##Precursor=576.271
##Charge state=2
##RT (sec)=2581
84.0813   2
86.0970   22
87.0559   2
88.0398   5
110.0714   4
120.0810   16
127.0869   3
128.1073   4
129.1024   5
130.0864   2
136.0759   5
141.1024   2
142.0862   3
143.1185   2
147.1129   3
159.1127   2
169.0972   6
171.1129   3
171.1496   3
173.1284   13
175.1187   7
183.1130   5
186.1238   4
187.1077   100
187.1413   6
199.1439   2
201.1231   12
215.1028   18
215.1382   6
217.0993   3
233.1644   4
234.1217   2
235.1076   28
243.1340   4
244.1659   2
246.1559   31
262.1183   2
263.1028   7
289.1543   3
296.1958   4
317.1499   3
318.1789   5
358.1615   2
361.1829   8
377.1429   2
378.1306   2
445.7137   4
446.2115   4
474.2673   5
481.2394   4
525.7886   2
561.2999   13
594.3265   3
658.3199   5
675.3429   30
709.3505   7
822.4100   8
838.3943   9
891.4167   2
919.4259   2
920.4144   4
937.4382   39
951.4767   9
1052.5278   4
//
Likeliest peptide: DVN(deam)FNSLDAR
Confidence: almost certain, 99%
Modified residues: deamidation on N3
Backbone bonds with an ion: 8 of 9
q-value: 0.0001
Taxon: Psylliodes chrysocephalus
Measured neutral mass: 1150.527 Da
Order not fixed by the main ion series: D1-V2
Peak annotations: [(86.0970, "imm L/I"), (87.0559, "imm N"), (88.0398, "a1"), (120.0810, "imm F"), (173.1284, "int SL-CO"), (175.1187, "y1"), (183.1130, "int SL-H2O"), (187.1077, "a2"), (201.1231, "int SL"), (215.1028, "b2"), (234.1217, "int FN-CO"), (235.1076, "int N(deam)F-CO"), (246.1559, "y2"), (262.1183, "int FN"), (263.1028, "int N(deam)F"), (361.1829, "y3"), (377.1429, "int N(deam)FN"), (474.2673, "y4"), (561.2999, "y5"), (658.3199, "y6-NH3"), (675.3429, "y6"), (822.4100, "y7"), (919.4259, "y8-H2O"), (920.4144, "y8-NH3"), (937.4382, "y8")]

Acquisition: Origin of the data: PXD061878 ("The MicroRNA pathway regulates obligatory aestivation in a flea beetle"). In terms of species, the sample is from Psylliodes chrysocephalus. Sample details: material: whole body, adult females (pool of 4). For digestion, trypsin was used. Tandem mass spectra were obtained on Q Exactive by means of HCD fragmentation.